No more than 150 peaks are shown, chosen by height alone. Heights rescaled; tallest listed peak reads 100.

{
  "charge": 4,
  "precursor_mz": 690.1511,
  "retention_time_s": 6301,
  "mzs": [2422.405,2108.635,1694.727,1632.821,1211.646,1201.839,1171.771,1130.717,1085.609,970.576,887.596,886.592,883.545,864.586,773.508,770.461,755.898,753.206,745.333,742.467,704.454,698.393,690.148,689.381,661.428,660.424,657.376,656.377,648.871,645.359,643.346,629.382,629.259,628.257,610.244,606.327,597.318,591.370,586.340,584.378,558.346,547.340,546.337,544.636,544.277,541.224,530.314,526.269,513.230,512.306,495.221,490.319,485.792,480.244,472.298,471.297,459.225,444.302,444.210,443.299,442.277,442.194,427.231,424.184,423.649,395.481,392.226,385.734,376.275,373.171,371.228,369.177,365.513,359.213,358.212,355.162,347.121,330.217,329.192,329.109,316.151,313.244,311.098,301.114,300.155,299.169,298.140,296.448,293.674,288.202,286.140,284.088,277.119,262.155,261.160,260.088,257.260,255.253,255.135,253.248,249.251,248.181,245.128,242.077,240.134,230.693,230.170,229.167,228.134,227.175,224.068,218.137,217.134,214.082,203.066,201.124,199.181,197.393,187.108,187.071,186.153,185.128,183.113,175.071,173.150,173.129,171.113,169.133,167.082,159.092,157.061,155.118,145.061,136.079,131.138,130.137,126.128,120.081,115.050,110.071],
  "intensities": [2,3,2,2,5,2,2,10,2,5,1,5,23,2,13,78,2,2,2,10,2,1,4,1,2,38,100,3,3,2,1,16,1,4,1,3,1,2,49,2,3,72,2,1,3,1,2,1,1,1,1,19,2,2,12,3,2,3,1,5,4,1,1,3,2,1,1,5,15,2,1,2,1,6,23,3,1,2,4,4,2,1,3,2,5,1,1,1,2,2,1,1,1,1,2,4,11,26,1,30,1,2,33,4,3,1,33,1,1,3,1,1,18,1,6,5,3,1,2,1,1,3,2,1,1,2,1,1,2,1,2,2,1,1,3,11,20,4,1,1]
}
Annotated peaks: y(1) at 376.275; y(2) at 490.319; y(3) at 547.340; y(4) at 660.424; y(5) at 773.508; y(6) at 886.592; y(8) at 1130.717; b(2) at 472.298; b(3) at 586.340; b(4) at 657.376; b(5) at 770.461; b(6) at 883.545; b(7) at 970.576; b(8) at 1085.609; y(3)-NH3 at 530.314; b(10)-H2O at 1211.646; a(3) at 558.346; a(4) at 629.382; a(5) at 742.467; precursor^4 at 690.148; GS internal at 145.061; LG internal at 171.113; LS-CO internal at 173.129; SD-CO internal at 175.071; LS-H2O internal at 183.113; AL internal at 185.128; AD internal at 187.071; LL-CO internal at 199.181; LS internal at 201.124; SD internal at 203.066; PF-CO internal at 217.134; LL internal at 227.175; LN internal at 228.134; SDG-H2O internal at 242.077; PF internal at 245.128; SDG internal at 260.088; FL internal at 261.160; ADV internal at 286.140; LSD-H2O internal at 298.140; LNA internal at 299.169; LAD internal at 300.155; LSD internal at 316.151; SDGS internal at 347.121; PFL internal at 358.212; LSDG internal at 373.171; DVPF internal at 459.225; PFLI internal at 471.297; PFLIL internal at 584.378; immonium F at 120.081; cleaved tag at 230.170; reporter ion at 126.128; reporter ion at 130.137; reporter ion at 131.138; PF-CO internal 13C at 218.137; PFL internal 13C at 359.213; y(4) 13C at 661.428; y(6) 13C at 887.596
Top hit: [TMT6plex]-ELNALLSDGSLADVPFLILGNK[TMT6plex] (0.99)
Molecular formula: C120[13C]8H211N27[15N]2O37
Calculated monoisotopic mass: 2756.5730 Da
Precursor error: +0.8 ppm
Explained intensity: 77%
Cleavages seen: 14 of 21
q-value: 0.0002
Neutral mass: 2756.575 Da
Residues whose order the peaks leave open: E1-L2, G9-V14, P15-F16

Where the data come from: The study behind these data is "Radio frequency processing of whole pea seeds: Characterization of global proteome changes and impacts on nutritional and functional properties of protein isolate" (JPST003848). Sample: Lathyrus oleraceus subsp. oleraceus. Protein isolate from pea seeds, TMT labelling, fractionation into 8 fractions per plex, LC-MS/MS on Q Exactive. Sample conditions: material: seed protein isolate. Digestion: trypsin. The instrument was Q Exactive.